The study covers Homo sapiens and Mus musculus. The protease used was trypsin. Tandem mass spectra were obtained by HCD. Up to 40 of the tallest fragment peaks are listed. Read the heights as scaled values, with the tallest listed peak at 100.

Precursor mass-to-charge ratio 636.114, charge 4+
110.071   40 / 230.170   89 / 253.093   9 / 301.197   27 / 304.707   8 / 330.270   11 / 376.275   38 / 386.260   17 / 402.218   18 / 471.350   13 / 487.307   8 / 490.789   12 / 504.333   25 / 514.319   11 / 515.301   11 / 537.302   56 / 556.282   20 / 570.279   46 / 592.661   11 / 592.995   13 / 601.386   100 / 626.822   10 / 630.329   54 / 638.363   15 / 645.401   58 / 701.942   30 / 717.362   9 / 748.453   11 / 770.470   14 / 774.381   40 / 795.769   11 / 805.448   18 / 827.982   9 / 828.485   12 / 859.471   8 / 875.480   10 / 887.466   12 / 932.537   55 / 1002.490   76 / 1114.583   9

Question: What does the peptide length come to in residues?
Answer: Number of residues: 17.

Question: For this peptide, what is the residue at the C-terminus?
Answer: K (lysine).

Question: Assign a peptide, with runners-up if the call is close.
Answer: {"(tmt)-GDLDSGLDHLK(tmt)PSFPQK(tmt)": "99%"}

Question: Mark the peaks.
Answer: 601.386 y_3, 230.170 whole tag, 1002.490 b_8, 645.401 y_7(2+), 537.302 b_11(3+), 932.537 y_6, 630.329 b_4, 570.279 b_9(2+), 774.381 b_6, 110.071 imm(H), 376.275 y_1, 701.942 y_8(2+), 301.197 y_3(2+), 504.333 y_2, 402.218 b_2, 805.448 b_11(2+), 770.470 y_9(2+), 471.350 internal LK(tmt), 887.466 b_7, 828.485 y_10(2+)+i, 748.453 y_4, 515.301 b_3, 626.822 b_10(2+), 717.362 b_5, 253.093 internal DH, 827.982 y_10(2+), 487.307 a_3, 859.471 a_7

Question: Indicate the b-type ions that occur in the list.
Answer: b2, b3, b4, b5, b6, b7, b8, b9, b10 and b11.

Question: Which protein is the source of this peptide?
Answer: X-ray repair cross-complementing protein 5 (Xrcc5, P27641, Mus musculus), residues 179 to 195.

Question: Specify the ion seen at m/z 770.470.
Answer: The peak at m/z 770.470 belongs to y_9(2+), i.e. the last 9 residues (HLKPSFPQK), charge 2+.

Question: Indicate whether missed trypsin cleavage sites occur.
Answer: It has none.